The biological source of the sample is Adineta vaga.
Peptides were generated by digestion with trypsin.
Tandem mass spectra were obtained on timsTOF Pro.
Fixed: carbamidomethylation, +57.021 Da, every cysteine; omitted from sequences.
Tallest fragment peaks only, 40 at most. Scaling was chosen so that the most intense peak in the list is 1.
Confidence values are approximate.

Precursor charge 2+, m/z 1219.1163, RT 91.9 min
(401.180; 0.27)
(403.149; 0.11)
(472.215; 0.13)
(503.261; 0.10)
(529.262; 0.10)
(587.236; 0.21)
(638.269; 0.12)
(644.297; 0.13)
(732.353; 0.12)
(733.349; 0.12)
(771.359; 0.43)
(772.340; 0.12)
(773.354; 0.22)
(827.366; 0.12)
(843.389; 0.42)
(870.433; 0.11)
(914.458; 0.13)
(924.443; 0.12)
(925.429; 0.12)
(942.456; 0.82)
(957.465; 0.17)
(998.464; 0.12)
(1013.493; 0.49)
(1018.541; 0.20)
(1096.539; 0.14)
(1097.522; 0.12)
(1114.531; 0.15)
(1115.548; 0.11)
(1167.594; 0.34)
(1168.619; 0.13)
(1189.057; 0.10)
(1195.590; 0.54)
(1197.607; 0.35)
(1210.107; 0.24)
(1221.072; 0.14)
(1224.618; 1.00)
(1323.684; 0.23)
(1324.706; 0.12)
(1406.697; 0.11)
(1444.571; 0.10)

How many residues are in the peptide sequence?
Length: 25 residues.

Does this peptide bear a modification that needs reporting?
Nope.

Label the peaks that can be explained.
401.180: y4
472.215: y5
587.236: y6
771.359: y8
870.433: y9
957.465: y10
1167.594: y12
1224.618: y13
1323.684: y14
403.149: b4
644.297: b6
772.340: b7
843.389: b8
942.456: b9
1013.493: b10
1114.531: b11
924.443: b9-H2O
925.429: b9-NH3
1096.539: b11-H2O
1097.522: b11-NH3
1195.590: b12-H2O
914.458: a9
1210.107: p-H2O^2

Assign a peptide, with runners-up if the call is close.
{"DESALQQAVATVGPISVAIDAGHTS": "very high"}

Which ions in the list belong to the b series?
b4, b6, b7, b8, b9, b10 and b11.